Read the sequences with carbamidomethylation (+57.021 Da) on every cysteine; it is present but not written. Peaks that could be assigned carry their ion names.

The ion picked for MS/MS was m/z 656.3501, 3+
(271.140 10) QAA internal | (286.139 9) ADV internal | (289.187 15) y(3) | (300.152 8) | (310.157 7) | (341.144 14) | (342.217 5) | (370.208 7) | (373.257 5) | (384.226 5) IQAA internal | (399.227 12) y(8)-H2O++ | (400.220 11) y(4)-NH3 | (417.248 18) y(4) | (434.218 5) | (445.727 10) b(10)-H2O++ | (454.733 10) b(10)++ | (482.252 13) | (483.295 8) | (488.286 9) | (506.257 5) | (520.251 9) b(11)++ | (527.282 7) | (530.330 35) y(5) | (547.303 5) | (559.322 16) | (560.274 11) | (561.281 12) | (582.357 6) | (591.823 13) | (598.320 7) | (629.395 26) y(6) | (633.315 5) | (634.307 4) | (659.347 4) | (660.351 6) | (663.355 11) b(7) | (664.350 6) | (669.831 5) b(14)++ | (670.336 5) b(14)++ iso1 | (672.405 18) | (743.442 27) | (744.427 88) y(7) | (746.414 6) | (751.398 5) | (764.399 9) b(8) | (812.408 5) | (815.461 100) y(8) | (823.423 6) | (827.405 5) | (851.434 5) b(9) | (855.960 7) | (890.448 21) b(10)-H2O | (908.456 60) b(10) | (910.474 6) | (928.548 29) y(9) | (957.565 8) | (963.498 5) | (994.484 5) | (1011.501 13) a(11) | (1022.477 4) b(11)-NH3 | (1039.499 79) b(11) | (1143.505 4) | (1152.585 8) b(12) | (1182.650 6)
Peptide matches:
1. AIGVHNATSGMIADVIQAAK | 50%
2. AIGVHNATSGMLADVIQAAK | 50%
These differ only by I and L, which have the same mass.

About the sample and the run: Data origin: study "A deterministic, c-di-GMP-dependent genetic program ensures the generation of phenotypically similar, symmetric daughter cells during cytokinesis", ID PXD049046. The sample material stems from Myxococcus xanthus. Experimental condition: material: cells; treatment: biotin 100 µM and cephalexin 35 µg/ml; time: 4 h; medium: 1% CTT liquid medium; extract: streptavidin enrichment of biotinylated proteins, on-bead tryptic digest. Digestion of the proteins employed trypsin. Acquisition: HCD on Orbitrap Exploris 480.